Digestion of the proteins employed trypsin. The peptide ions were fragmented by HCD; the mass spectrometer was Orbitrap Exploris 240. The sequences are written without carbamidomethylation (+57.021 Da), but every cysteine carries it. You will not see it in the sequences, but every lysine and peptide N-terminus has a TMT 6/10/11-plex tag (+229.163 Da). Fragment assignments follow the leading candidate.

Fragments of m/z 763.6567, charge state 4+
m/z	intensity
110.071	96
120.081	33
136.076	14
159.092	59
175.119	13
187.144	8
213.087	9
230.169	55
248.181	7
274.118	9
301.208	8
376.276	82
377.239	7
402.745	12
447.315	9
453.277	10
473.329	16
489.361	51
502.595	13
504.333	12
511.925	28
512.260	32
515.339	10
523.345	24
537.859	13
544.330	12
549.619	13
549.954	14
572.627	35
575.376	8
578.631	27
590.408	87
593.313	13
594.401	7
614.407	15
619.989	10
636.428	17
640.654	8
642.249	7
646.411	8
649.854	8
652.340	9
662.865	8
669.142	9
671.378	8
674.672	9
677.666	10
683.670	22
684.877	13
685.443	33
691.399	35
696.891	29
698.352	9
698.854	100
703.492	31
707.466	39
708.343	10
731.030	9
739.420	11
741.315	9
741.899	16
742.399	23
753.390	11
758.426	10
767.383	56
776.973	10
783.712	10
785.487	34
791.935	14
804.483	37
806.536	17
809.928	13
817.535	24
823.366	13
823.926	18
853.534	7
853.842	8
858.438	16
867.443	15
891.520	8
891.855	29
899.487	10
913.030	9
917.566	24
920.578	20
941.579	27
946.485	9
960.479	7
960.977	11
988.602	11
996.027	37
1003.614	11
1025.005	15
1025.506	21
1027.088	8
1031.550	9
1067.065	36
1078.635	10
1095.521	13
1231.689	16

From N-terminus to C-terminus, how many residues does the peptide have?
It contains 19 residues.

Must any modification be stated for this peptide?
No modification to report.

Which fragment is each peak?
110.071 → imm. H
120.081 → imm. F
159.092 → imm. W
230.169 → cleaved tag
274.118 → internal SW
376.276 → y1
377.239 → b1
489.361 → y2
511.925 → b9+++
512.260 → b9+++ M+1
549.619 → b10+++
549.954 → b10+++ M+1
578.631 → b11+++
590.408 → y3
593.313 → b3
640.654 → b12+++
683.670 → b13+++
698.854 → b8++
703.492 → y4
708.343 → b4
767.383 → b9++
783.712 → b15+++
817.535 → y5
823.366 → b5
823.926 → b10++
858.438 → b11-H2O++
867.443 → b11++
960.479 → b12++
960.977 → b12++ M+1
1003.614 → y6
1025.005 → b13++
1025.506 → b13++ M+1

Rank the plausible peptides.
FTDDDKTDHLSWEWNLTIK (99%)

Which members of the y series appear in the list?
y1, y2, y3, y4, y5 and y6.

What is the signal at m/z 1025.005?
m/z 1025.005 corresponds to b13++, i.e. the first 13 residues (FTDDDKTDHLSWE), charge 2+.

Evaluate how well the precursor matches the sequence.
The calculated value is m/z 763.6562, and the resulting error is +0.6 ppm.

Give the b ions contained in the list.
b1, b3, b4, b5, b8, b9, b10, b11, b12, b13 and b15.